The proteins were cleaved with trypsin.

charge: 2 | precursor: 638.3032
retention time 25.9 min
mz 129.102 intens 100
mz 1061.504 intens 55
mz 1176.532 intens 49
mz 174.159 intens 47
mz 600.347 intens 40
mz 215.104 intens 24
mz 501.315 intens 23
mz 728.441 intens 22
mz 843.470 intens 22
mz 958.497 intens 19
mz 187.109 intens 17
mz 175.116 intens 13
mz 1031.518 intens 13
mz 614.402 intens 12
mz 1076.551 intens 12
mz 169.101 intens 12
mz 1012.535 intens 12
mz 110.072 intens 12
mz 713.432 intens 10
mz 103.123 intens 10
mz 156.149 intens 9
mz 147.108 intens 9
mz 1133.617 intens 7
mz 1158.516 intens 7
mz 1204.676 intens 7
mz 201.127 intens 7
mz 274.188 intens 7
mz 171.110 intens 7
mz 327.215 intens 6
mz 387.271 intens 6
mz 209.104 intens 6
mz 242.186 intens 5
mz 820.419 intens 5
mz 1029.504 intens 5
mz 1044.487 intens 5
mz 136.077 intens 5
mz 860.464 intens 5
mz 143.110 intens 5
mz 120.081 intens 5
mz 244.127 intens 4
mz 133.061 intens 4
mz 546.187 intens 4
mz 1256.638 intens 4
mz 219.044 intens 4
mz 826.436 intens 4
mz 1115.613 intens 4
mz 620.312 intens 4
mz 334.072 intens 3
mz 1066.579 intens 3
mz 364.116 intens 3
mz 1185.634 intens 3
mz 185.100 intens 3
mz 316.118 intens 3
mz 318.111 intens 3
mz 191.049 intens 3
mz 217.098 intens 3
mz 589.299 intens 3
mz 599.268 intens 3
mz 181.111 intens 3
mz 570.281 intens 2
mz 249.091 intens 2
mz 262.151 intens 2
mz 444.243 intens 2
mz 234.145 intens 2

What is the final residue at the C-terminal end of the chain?
Arginine, R.

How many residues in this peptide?
It contains 11 residues.

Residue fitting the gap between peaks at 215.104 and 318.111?
Measured gap 103.007 versus residue mass 103.009: a match to cysteine (C).

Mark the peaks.
y2 +VR = 274.188, y3 +L = 387.271, y4 +N = 501.315, y5 +I = 614.402, y6 +N = 728.441, y7 +D = 843.470, y8 +D = 958.497, y9 +C = 1061.504, y10 +D = 1176.532, b2 +VD = 215.104, b3 +C = 318.111, y7-NH3 = 826.436, y9-NH3 = 1044.487, y10-H2O = 1158.516, a2 = 187.109, internal DC-CO = 191.049, internal DC = 219.044, internal DCD = 334.072

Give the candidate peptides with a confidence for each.
VDCDDNINLVR - 99%

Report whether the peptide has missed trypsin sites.
Missed sites: 0.

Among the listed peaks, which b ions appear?
b2 and b3.

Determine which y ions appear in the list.
y2, y3, y4, y5, y6, y7, y8, y9 and y10.

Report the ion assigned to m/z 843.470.
That peak, m/z 843.470, is y7: the last 7 residues (DNINLVR), charge 1+.